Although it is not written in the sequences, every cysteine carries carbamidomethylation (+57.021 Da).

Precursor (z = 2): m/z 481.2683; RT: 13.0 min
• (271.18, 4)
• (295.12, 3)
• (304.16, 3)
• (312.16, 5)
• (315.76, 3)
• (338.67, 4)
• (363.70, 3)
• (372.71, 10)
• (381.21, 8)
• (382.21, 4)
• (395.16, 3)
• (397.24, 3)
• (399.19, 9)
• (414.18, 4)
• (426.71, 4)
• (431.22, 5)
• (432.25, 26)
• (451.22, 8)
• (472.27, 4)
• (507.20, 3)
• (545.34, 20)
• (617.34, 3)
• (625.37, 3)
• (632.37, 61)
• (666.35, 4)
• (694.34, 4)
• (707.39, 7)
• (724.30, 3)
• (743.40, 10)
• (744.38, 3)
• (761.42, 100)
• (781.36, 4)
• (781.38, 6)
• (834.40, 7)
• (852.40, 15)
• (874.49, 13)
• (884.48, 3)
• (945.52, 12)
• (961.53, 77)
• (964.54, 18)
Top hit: SLESLKER
Estimated confidence: very strong, 99%
Other possibilities: none found
Modified residues: none
Cleavages seen: 6 of 7
Protein: AAA ATPase (Fjoh_4877, A5FA88)
Protein positions: 94-101
Protein's organism: Flavobacterium johnsoniae
Neutral mass: 960.522 Da
Residues the ladder does not order: E7-R8
Ion assignments:
y2+ 304.16
y3+ 432.25
y4+ 545.34
y5+ 632.37
y6+ 761.42
y6++ 381.21
y7+ 874.49
y6-H2O+ 743.40
y6-NH3+ 744.38
b3-H2O+ 312.16
b4-H2O+ 399.19
p-H2O++ 472.27
p+ 961.53

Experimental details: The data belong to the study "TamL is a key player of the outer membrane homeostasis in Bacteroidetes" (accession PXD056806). This sample is of Flavobacterium johnsoniae origin. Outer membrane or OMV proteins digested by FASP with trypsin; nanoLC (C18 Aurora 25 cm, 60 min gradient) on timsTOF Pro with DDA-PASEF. Recorded for this sample: medium: CYE medium. The digestion used trypsin. Instrument for these spectra: timsTOF Pro.